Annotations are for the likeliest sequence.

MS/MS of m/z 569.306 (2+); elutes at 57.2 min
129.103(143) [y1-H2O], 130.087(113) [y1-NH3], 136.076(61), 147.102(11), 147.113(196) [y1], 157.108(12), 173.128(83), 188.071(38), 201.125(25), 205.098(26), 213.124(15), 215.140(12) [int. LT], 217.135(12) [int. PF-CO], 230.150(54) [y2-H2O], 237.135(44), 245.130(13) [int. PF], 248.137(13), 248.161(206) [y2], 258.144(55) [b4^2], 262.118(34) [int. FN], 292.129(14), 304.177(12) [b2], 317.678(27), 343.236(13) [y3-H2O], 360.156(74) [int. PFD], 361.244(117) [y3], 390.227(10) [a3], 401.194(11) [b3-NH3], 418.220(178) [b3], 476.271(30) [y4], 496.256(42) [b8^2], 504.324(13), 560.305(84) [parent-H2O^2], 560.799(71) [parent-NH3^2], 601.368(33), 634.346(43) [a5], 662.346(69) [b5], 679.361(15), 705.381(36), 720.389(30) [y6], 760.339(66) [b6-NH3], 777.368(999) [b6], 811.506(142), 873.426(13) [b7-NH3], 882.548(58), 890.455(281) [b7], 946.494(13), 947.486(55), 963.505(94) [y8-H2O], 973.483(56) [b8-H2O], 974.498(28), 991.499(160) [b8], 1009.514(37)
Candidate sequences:
* RFNPFDLTK | 0.99
Modifications: none
Chemical formula: C53H80N14O14
Theoretical neutral mass: 1136.5978 Da
Explained intensity: 80%
Bond coverage: 7 of 8
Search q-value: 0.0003
Precursor neutral mass: 1136.597 Da
Order not fixed by the main ion series: R1-F2

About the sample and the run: Peptides were produced with trypsin as the protease. Instrument: Q Exactive; fragmentation: HCD.